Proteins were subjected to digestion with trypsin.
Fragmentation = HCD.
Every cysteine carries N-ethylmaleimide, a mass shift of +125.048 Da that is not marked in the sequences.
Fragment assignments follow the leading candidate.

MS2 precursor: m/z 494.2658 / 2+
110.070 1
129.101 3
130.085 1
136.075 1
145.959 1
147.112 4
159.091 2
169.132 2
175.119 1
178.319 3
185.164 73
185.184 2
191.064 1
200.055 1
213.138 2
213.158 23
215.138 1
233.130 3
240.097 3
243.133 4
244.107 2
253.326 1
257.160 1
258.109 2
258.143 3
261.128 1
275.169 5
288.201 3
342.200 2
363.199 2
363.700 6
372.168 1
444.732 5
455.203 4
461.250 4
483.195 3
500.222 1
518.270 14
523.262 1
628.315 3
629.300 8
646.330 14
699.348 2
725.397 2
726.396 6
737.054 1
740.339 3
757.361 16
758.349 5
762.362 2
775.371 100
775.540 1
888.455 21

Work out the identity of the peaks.
* 775.37 = y6
* 185.16 = a2
* 213.16 = b2
* 888.46 = y7
* 757.36 = y6-H2O
* 518.27 = y4
* 646.33 = y5
* 629.30 = y5-NH3
* 758.35 = y6-NH3
* 275.17 = y2
* 444.73 = y7^2
* 461.25 = y3
* 147.11 = y1
* 243.13 = IE internal
* 258.14 = y2-NH3
* 129.10 = y1-H2O
* 240.10 = EQ-H2O internal
* 342.20 = b3
* 159.09 = imm(W)
* 258.11 = EQ internal
* 244.11 = GW internal
* 372.17 = QGW internal
* 130.09 = y1-NH3
* 257.16 = y2-H2O
* 500.22 = QGWQ internal
* 215.14 = IE-CO internal

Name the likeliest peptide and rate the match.
  VIEQGWQK: 0.99

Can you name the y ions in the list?
y1, y2, y3, y4, y5, y6 and y7.

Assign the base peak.
The peak at m/z 775.371 is assigned to y6, which represents the last 6 residues (EQGWQK), charge 1+.